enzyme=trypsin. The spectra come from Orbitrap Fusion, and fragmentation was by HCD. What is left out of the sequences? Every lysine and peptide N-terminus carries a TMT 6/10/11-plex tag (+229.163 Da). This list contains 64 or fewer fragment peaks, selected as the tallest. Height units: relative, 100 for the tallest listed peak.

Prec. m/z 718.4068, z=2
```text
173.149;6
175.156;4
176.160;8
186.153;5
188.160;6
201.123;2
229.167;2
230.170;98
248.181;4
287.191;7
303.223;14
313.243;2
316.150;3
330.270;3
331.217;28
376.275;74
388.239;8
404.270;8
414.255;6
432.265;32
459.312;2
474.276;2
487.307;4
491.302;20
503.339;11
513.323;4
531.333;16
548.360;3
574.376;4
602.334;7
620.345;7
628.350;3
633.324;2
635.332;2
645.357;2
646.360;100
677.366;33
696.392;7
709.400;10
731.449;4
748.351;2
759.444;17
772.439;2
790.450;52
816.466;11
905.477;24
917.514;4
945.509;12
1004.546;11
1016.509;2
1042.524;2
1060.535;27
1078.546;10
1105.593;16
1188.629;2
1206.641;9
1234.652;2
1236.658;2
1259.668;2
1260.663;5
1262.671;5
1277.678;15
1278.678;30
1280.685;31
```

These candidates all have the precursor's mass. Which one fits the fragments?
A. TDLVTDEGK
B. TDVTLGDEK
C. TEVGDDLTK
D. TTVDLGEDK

D, namely TTVDLGEDK. b and y ions matched in the spectrum: 6 for A, 10 for B, 4 for C and 16 for D.

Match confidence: very strong
Fragment ions: {"376.28": "y1", "491.30": "y2", "620.35": "y3", "677.37": "y4", "790.45": "y5", "905.48": "y6", "1004.55": "y7", "1105.59": "y8", "331.22": "b1", "432.27": "b2", "531.33": "b3", "646.36": "b4", "759.44": "b5", "816.47": "b6", "945.51": "b7", "1060.54": "b8", "474.28": "y2-NH3", "602.33": "y3-H2O", "772.44": "y5-H2O", "414.26": "b2-H2O", "513.32": "b3-H2O", "628.35": "b4-H2O", "1042.52": "b8-H2O", "303.22": "a1", "404.27": "a2", "503.34": "a3", "731.45": "a5", "917.51": "a7", "709.40": "prec-H2O++", "201.12": "int TV", "316.15": "int TVD", "230.17": "whole tag"}